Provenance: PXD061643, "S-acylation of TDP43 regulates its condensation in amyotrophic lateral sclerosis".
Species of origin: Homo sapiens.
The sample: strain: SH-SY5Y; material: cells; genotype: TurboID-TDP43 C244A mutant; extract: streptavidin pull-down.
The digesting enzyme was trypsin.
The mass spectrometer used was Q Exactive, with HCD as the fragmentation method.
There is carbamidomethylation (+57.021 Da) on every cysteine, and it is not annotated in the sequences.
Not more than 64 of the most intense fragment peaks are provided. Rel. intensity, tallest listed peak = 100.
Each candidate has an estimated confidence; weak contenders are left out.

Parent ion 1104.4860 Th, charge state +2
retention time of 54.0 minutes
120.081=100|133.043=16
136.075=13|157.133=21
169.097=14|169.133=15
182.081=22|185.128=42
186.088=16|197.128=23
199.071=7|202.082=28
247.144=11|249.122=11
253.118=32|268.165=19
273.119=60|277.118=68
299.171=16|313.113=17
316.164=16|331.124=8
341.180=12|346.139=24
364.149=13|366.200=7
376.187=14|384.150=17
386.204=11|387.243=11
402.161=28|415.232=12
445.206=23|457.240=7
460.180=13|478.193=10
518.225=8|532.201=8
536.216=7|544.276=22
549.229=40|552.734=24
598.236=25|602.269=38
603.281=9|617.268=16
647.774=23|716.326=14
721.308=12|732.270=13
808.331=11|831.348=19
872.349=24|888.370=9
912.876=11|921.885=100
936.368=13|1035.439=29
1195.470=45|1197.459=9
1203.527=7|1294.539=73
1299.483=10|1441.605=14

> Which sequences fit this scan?
VPAFEGDDGFCVFESNAIAY
Estimated confidence: 0.98

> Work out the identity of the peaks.
120.081 is imm F | 133.043 is imm C(cam) | 136.075 is imm Y | 169.133 is a2 | 182.081 is y1 | 197.128 is b2 | 253.118 is y2 | 268.165 is b3 | 273.119 is SNA internal | 299.171 is NAI internal | 313.113 is ESN-18 internal | 316.164 is PAF internal | 331.124 is ESN internal | 346.139 is FES-18 internal | 364.149 is FES internal | 366.200 is y3 | 376.187 is VFE internal | 386.204 is SNAI internal | 402.161 is ESNA internal | 415.232 is b4 | 445.206 is PAFE internal | 478.193 is FESN internal | 536.216 is CVFE internal | 544.276 is b5 | 716.326 is b7 | 831.348 is b8 | 888.370 is b9 | 1035.439 is b10 | 1195.470 is b11 | 1294.539 is b12 | 1441.605 is b13